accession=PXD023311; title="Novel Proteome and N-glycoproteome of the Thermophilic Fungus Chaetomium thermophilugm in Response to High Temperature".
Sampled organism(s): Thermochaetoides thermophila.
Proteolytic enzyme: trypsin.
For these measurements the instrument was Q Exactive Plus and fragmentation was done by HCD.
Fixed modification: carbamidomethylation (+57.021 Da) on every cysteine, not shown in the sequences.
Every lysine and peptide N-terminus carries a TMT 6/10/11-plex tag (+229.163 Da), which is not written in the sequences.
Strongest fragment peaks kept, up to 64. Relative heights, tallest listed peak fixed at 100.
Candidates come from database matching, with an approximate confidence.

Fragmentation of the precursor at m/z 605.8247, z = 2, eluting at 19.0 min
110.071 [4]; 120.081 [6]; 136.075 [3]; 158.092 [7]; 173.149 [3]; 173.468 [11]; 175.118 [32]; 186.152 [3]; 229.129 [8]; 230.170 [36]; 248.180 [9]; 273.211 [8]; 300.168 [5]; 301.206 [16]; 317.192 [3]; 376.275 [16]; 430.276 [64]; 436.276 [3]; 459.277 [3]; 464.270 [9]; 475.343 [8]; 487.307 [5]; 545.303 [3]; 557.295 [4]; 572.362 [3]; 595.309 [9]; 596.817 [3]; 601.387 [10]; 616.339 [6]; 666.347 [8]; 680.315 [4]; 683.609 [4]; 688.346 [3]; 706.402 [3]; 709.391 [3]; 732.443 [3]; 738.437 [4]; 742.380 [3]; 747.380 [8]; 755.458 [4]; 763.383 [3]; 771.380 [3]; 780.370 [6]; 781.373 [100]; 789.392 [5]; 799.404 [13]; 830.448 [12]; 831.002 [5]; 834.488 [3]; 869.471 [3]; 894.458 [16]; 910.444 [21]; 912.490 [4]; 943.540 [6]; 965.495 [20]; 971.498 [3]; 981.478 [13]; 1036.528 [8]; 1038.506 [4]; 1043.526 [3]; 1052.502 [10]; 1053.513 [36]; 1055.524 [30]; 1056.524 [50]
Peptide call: AYMADIAAR
Probability correct: 0.99
PTMs: only the fixed ones | Molecular formula: C50[13C]4H88N13[15N]O15S | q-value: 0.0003 | Source protein: AB hydrolase-1 domain-containing protein (CTHT_0066880, G0SGM6) | Protein positions: 55-63 | Order not shown by the fragments: none
Labelled peaks:
m/z 136.075: Imm-Y
m/z 158.092: y1-NH3
m/z 175.118: y1
m/z 229.129: y2-NH3
m/z 230.170: cleaved tag
m/z 273.211: a1
m/z 300.168: y3-NH3
m/z 301.206: b1
m/z 317.192: y3
m/z 430.276: y4
m/z 436.276: a2
m/z 464.270: b2
m/z 545.303: y5
m/z 595.309: b3
m/z 596.817: parent-H2O(2+)
m/z 616.339: y6
m/z 666.347: b4
m/z 747.380: y7
m/z 781.373: b5
m/z 894.458: b6
m/z 910.444: y8
m/z 965.495: b7
m/z 1036.528: b8